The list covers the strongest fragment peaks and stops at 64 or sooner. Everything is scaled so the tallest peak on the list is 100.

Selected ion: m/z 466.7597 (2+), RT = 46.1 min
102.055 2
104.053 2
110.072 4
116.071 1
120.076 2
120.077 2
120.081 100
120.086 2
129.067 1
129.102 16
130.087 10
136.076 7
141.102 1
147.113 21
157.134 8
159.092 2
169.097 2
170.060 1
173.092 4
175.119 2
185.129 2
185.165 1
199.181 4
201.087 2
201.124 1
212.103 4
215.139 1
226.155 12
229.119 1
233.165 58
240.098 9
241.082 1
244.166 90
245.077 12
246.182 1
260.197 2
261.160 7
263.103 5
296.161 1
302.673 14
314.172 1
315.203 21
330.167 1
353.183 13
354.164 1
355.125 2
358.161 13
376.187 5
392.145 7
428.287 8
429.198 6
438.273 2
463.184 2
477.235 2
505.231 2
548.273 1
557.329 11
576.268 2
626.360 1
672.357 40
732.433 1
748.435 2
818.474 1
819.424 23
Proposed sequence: LFDEIAPK
Reliability: 0.85
PTMs: none | Chemical formula: C44H69N9O13 | Calculated monoisotopic mass: 931.5015 Da | Matched intensity: 82% | Bond coverage: 7 of 7
Fragment ions:
102.06: imm E
120.08: imm F
129.10: y1-H2O
130.09: y1-NH3
141.10: AP-CO internal
147.11: y1
157.13: IA-CO internal
169.10: AP internal
185.13: IA internal
226.16: y2-H2O
233.17: a2
244.17: y2
245.08: DE internal
261.16: b2
263.10: FD internal
296.16: EIA-H2O internal
314.17: EIA internal
315.20: y3
358.16: DEI internal
376.19: b3
392.15: FDE internal
428.29: y4
429.20: DEIA internal
477.24: a4
505.23: b4
557.33: y5
672.36: y6
819.42: y7

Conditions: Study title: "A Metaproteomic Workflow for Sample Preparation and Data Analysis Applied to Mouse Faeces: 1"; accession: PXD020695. Sample conditions: organism: mouse gut metagenome; material: faeces. Protein cleavage by trypsin. Acquisition: HCD on Q Exactive HF.